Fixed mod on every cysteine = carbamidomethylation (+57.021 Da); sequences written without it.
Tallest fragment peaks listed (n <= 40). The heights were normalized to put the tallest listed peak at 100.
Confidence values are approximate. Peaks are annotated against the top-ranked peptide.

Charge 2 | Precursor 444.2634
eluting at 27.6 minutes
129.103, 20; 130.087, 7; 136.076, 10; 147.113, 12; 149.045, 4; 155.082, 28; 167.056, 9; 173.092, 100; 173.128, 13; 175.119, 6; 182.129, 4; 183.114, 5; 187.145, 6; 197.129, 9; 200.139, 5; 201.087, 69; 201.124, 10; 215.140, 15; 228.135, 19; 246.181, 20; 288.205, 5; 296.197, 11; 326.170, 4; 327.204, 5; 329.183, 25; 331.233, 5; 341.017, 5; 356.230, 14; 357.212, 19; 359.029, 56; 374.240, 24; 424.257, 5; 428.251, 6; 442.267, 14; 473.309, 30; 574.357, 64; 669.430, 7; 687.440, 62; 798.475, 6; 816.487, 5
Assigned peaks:
| m/z | ion |
|---|---|
| 147.113 | y1 |
| 246.181 | y2 |
| 374.240 | y3 |
| 473.309 | y4 |
| 574.357 | y5 |
| 687.440 | y6 |
| 816.487 | y7 |
| 201.087 | b2 |
| 129.103 | y1-H2O |
| 130.087 | y1-NH3 |
| 356.230 | y3-H2O |
| 357.212 | y3-NH3 |
| 669.430 | y6-H2O |
| 798.475 | y7-H2O |
| 173.092 | a2 |
| 173.128 | internal-TV-CO |
| 183.114 | internal-TV-H2O |
| 187.145 | internal-LT-CO |
| 197.129 | internal-LT-H2O |
| 200.139 | internal-VQ-CO |
| 201.124 | internal-TV |
| 215.140 | internal-LT |
| 228.135 | internal-VQ |
| 327.204 | internal-VQV |
| 329.183 | internal-TVQ |
| 428.251 | internal-TVQV |
| 442.267 | internal-LTVQ |
Best candidate: AELTVQVK (confidence 99%)
Modified residues: none
Molecular formula: C39H70N10O13
Theoretical neutral mass: 886.5124 Da
Precursor mass error: -0.2 ppm
Intensity explained: 80%
Cleavages seen: 7 of 7
Source protein: Poliovirus receptor (PVR, P15151)
Termini: one end was not made by the enzyme

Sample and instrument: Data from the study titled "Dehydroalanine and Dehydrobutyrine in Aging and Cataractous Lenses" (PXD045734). Source organism: Homo sapiens. Recorded for this sample: material: lens fiber cells; extract: urea-insoluble fraction. The protease here was trypsin. Instrument: Q Exactive (fragmentation by HCD).